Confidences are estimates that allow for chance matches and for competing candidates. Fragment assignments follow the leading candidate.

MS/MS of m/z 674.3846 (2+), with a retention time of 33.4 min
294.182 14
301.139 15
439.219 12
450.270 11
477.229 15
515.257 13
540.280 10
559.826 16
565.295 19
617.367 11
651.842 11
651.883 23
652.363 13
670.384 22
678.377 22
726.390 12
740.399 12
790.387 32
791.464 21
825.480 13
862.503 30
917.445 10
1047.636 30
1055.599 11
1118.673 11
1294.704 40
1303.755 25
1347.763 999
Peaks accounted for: {"294.18": "y2", "450.27": "y4", "540.28": "b5-17", "559.83": "y10^2", "565.30": "y5", "670.38": "b6", "678.38": "y6", "791.46": "y7", "862.50": "y8", "1047.64": "y9", "1118.67": "y10", "1347.76": "p"}
Assignment: TQAK(cam)AIIDGVFK
Match confidence: weak, 40%
Neutral mass: 1346.755 Da

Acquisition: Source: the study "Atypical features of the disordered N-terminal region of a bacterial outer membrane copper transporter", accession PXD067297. The sample was taken from Caulobacter vibrioides NA1000. Sample conditions: strain: NA1000; medium: PYE. Digestion was done with trypsin. The spectra were recorded on timsTOF Pro.